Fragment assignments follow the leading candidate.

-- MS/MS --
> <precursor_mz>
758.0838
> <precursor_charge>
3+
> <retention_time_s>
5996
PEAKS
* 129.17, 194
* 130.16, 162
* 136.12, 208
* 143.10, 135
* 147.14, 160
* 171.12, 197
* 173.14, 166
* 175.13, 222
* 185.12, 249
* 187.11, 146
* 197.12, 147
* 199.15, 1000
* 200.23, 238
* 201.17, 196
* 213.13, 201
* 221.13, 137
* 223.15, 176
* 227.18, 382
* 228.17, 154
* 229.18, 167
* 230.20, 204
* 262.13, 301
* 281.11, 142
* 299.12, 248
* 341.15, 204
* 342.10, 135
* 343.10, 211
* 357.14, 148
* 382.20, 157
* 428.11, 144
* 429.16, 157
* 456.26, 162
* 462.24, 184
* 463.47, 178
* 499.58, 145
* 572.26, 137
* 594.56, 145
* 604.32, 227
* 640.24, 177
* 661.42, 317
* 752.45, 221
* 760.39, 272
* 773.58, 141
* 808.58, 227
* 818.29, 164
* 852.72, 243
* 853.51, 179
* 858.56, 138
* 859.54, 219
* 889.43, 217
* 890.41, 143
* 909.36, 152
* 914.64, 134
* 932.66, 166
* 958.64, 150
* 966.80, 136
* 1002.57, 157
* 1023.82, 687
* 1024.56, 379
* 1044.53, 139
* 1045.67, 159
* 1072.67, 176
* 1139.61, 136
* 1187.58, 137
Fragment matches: 147.14 -> y1 +K, 262.13 -> y2 +D, 462.24 -> y4 +TV, 661.42 -> y6 +AQ, 760.39 -> y7 +V, 859.54 -> y8 +V, 852.72 -> y15²⁺, 966.80 -> y17²⁺ +DL, 1023.82 -> y18²⁺ +N, 227.18 -> b2 +II, 341.15 -> b3 +N, 456.26 -> b4 +D, 1072.67 -> b9, 572.26 -> y5-H2O, 199.15 -> a2
Rank 1: IINDLAERFPMIVVAQTVDK
ID confidence: 0.99
Monoisotopic mass: 2271.2297 Da
Bond coverage: 11 of 19
Protein: DNA-directed RNA polymerase subunit beta' (rpoC, A0QS66)
Position in protein: 695-714

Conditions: Source organism: Mycolicibacterium smegmatis. Proteolysis was carried out with trypsin. The spectra were recorded on Orbitrap Fusion. The fragment scans are low resolution (about ±0.5 m/z).